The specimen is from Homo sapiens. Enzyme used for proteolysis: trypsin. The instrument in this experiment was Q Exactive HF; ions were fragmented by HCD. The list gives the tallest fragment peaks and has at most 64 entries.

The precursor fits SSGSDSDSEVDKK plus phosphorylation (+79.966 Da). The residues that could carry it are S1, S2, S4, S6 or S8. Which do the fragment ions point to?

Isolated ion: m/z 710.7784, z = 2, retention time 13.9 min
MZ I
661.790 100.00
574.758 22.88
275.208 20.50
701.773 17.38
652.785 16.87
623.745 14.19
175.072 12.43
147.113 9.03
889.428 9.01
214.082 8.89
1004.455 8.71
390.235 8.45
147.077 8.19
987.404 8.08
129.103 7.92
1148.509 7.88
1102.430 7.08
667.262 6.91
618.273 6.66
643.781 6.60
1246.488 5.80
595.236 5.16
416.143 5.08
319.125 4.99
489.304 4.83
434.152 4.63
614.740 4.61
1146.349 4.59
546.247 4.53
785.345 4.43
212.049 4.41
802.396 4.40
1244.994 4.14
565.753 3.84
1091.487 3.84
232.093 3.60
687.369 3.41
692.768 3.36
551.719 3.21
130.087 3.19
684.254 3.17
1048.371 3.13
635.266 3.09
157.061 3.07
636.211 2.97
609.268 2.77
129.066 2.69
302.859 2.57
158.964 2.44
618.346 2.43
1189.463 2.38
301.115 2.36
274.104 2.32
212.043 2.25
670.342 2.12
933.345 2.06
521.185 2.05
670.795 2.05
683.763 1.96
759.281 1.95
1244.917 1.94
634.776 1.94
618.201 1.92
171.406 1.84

S8 is the site: SSGSDSDS(ph)EVDKK. The fragment evidence, b6 at 521.185, b7 at 636.211 and y6 at 785.345, agrees with S8 but not with S6. Ion(s) b4 at 319.125, y8 at 987.404 and y9 at 1102.430: match for S8, no match for S4. Take b2 at 175.072, y11^2 at 623.745 and y8 at 987.404: this evidence fits S8 and not S2.

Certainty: 99%
Interpreted peaks:
129.10  y1-18
130.09  y1-17
147.08  a2
147.11  y1
157.06  b2-18
175.07  b2
214.08  b3-18
232.09  b3
275.21  y2
301.12  b4-18
319.13  b4
390.24  y3
416.14  b5-18
434.15  b5
489.30  y4
521.19  b6
546.25  y10-98^2
551.72  y9^2
574.76  y11-98^2
595.24  y10^2
614.74  y11-18^2
618.20  b7-18
618.27  y12-98^2
618.35  y5
623.75  y11^2
636.21  b7
661.79  p-98^2
667.26  y12^2
687.37  y6-98
701.77  p-18^2
785.35  y6
802.40  y7-98
889.43  y8-98
933.35  b10-98
987.40  y8
1004.46  y9-98
1048.37  b11-98
1091.49  y10-98
1102.43  y9
1146.35  b11
1148.51  y11-98
1189.46  y10
1246.49  y11